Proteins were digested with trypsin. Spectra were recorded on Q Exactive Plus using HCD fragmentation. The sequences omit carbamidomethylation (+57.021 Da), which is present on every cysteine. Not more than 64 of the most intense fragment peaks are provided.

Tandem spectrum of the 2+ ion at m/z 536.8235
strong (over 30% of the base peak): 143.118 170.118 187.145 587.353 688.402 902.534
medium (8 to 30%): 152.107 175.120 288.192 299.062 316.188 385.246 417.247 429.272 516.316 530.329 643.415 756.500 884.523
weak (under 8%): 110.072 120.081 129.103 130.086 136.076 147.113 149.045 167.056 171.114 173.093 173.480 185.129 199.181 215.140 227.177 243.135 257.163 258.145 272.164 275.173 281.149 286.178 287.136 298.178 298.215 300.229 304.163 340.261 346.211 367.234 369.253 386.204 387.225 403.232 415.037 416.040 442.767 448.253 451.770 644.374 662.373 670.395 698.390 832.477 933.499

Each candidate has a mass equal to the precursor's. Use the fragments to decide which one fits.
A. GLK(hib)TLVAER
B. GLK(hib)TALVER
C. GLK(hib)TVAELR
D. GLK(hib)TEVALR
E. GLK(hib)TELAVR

B, i.e. GLK(hib)TALVER.

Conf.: 90%
Peak assignments:
143.118,a2
171.114,b2
173.093,internal TA
175.120,y1
185.129,internal AL
286.178,internal TAL
287.136,y2-NH3
288.192,internal K(hib)T-CO
298.178,internal K(hib)T-H2O
304.163,y2
316.188,internal K(hib)T
367.234,b3-H2O
385.246,b3
386.204,y3-NH3
387.225,internal K(hib)TA
403.232,y3
429.272,internal LK(hib)T
442.767,y7-H2O²⁺
451.770,y7²⁺
516.316,y4
587.353,y5
670.395,y6-H2O
688.402,y6
884.523,y7-H2O
902.534,y7